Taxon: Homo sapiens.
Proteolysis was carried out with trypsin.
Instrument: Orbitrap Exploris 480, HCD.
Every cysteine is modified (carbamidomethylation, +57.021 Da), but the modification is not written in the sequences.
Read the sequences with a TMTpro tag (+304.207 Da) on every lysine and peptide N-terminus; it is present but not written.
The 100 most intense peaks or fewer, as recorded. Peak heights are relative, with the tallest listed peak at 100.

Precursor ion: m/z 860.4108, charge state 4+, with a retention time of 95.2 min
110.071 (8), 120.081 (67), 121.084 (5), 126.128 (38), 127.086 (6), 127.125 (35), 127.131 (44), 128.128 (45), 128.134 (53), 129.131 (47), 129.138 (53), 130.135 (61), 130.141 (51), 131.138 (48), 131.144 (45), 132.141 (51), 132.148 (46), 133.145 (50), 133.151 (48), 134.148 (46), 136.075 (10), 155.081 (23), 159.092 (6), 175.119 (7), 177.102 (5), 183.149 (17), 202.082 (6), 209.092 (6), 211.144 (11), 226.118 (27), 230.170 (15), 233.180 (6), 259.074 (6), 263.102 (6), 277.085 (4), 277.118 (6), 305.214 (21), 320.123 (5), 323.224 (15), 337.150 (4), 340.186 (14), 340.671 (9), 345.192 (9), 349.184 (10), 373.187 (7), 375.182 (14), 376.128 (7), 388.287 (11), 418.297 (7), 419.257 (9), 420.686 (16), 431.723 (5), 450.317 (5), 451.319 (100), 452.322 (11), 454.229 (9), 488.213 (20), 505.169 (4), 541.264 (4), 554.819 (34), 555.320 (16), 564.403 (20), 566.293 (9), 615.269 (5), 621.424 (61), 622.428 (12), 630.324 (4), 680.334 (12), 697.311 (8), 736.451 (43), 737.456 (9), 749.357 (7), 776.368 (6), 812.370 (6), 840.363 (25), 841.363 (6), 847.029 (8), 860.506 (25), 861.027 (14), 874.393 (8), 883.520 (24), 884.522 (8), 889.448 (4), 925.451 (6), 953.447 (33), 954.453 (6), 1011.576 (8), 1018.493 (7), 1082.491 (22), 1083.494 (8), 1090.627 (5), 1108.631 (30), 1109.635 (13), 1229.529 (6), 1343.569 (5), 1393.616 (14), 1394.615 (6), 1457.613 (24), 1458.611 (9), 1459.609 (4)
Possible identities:
* NM(+15.99)NCIEM(+15.99)GGNPLENSGFEPGAFDGLK - 99%
Modified residues: oxidation on M2 and oxidation on M7
Error: -1.3 ppm
Explained intensity: 87%
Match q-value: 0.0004
Protein match: Biglycan (BGN, P21810)
Protein positions: 184-209
Species: Homo sapiens
Neutral mass: 3437.614 Da
Order not fixed by the main ion series: P11-E18, G20-A21
Explained peaks: 451.32 [y1]; 120.08 [imm. F]; 130.14 [reporter]; 621.42 [y3]; 128.13 [reporter]; 129.14 [reporter]; 132.14 [reporter]; 130.14 [reporter]; 133.15 [reporter]; 133.15 [reporter]; 131.14 [reporter]; 129.13 [reporter]; 134.15 [reporter]; 132.15 [reporter]; 131.14 [reporter]; 128.13 [reporter]; 127.13 [reporter]; 736.45 [y4]; 126.13 [reporter]; 127.13 [reporter]; 554.82 [y8^2]; 953.45 [b5]; 1108.63 [y8]; 226.12 [internal PGA]; 840.36 [b4]; 1457.61 [b10]; 883.52 [y5]; 155.08 [internal PG]; 1082.49 [b6]; 305.21 [intact tag]; 488.21 [internal PGAFD]; 564.40 [y2]; 183.15 [internal PL-28]; 555.32 [y8^2 M+1]; 1393.62 [b10-64]; 340.19 [internal PLE]; 1109.64 [y8 M+1]; 622.43 [y3 M+1]; 680.33 [b3]; 452.32 [y1 M+1]; 211.14 [internal PL]; 454.23 [internal NPLE]; 566.29 [b2]; 1458.61 [b10 M+1]; 737.46 [y4 M+1]; 419.26 [b1]; 1083.49 [b6 M+1]; 1011.58 [y7]; 884.52 [y5 M+1]; 1018.49 [b6-64]; 376.13 [internal M(+15.99)GGN]; 373.19 [internal PGAF]; 954.45 [b5 M+1]; 812.37 [a4]; 202.08 [internal NS]; 1229.53 [b7]; 841.36 [b4 M+1]; 259.07 [internal EM(+15.99)-18]; 925.45 [a5]; 263.10 [internal FD]; 1394.62 [b10-64 M+1]; 277.12 [internal FE]; 776.37 [b4-64]; 127.09 [internal PG-28]; 1343.57 [b9]; 320.12 [internal FDG]; 121.08 [imm. F M+1]; 1090.63 [y8-18]; 277.09 [internal EM(+15.99)]; 889.45 [b5-64]; 1459.61 [b10 M+2]; 541.26 [internal PLENS]